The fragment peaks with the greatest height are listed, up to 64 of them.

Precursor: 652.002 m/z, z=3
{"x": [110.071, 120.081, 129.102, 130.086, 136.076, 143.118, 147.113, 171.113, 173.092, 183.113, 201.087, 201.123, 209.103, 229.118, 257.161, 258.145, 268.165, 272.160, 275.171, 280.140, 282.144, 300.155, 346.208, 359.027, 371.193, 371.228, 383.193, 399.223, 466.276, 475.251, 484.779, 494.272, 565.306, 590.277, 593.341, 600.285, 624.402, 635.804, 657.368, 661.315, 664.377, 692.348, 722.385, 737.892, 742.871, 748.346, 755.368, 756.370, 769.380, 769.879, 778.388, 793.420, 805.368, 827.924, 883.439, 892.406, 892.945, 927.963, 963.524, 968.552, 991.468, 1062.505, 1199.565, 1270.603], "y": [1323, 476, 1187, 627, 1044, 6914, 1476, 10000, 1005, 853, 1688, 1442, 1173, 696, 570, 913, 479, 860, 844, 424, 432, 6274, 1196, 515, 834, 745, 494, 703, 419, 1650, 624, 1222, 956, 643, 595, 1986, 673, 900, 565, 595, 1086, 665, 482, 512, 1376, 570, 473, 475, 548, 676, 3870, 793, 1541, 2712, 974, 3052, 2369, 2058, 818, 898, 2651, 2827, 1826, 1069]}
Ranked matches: {"VAEVATLAHAVSGSADEAQK": 0.99}
Modified residues: none
Molecular formula: C82H136N24O31
Calculated monoisotopic mass: 1952.9803 Da
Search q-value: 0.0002
Protein: 5-methyltetrahydropteroyltriglutamate--homocysteine S-methyltransferase (A0A0F7SQW7)
Measured neutral mass: 1952.984 Da
Fragment assignments: 147.113 y1 +K, 275.171 y2 +Q, 346.208 y3 +A, 475.251 y4 +E, 590.277 y5 +D, 661.315 y6 +A, 748.346 y7 +S, 805.368 y8 +G, 892.406 y9 +S, 991.468 y10 +V, 1062.505 y11 +A, 1199.565 y12 +H, 600.285 y12²⁺, 1270.603 y13 +A, 635.804 y13²⁺, 692.348 y14²⁺ +L, 742.871 y15²⁺ +T, 778.388 y16²⁺ +A, 827.924 y17²⁺ +V, 927.963 y19²⁺ +AE, 171.113 b2 +VA, 300.155 b3 +E, 399.223 b4 +V, 963.524 b10, 129.102 y1-H2O, 130.086 y1-NH3, 257.161 y2-H2O, 258.145 y2-NH3, 769.380 y16-H2O²⁺, 769.879 y16-NH3²⁺, 883.439 y18-H2O²⁺, 282.144 b3-H2O, 143.118 a2, 272.160 a3, 371.228 a4, 173.092 AT internal, 201.087 AE internal, 201.123 EV-CO internal, 209.103 AH internal, 229.118 EV internal, 280.140 AHA internal, 371.193 AEVA internal, 110.071 imm. H

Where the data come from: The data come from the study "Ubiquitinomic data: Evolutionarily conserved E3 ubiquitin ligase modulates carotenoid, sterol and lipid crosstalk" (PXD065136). Sample: Phaffia rhodozyma. The sample: strain: CBS 6938; genotype: wild type; material: cells; time: 12 h culture; extract: K-ε-GG ubiquitin remnant peptide enrichment. Digested with trypsin. Run on Q Exactive HF-X, fragmented with HCD.